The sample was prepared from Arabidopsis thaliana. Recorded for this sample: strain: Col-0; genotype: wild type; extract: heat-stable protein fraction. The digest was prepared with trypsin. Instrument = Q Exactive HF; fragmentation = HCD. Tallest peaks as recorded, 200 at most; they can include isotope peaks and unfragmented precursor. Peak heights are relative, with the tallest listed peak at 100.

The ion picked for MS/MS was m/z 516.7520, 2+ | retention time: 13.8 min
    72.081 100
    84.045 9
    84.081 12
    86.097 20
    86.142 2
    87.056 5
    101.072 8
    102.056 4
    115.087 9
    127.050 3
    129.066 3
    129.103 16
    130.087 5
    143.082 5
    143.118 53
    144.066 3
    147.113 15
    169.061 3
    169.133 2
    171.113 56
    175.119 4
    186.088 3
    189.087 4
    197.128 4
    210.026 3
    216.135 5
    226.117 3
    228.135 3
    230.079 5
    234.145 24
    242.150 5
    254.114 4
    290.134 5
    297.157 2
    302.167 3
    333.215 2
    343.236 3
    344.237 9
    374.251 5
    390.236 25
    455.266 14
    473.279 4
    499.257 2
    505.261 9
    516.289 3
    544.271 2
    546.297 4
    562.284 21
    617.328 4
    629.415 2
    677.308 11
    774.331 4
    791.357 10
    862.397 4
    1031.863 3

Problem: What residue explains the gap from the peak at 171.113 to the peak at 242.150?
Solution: The observed gap, 71.037, agrees with the residue mass of alanine (A), 71.037.

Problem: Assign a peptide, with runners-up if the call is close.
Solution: VAANDGDGVSK (firm, 99%)

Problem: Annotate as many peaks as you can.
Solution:
- 72.081: imm. V
- 84.081: imm. K-NH3
- 87.056: imm. N
- 115.087: internal AA-CO
- 129.103: y1-H2O
- 130.087: y1-NH3
- 143.082: internal AA
- 143.118: a2
- 147.113: y1
- 171.113: b2
- 186.088: internal AN
- 216.135: y2-H2O
- 230.079: internal ND
- 234.145: y2
- 242.150: b3
- 333.215: y3
- 390.236: y4
- 505.261: y5
- 544.271: y6-H2O
- 562.284: y6
- 677.308: y7
- 774.331: y8-NH3
- 791.357: y8
- 862.397: y9

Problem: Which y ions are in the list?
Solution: y1, y2, y3, y4, y5, y6, y7, y8 and y9.

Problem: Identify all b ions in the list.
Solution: b2 and b3.

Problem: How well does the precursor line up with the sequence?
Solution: Calculated m/z: 516.7515; error: +1.1 ppm.

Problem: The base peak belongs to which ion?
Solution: The m/z 72.081 peak is imm. V, meaning the immonium ion of valine.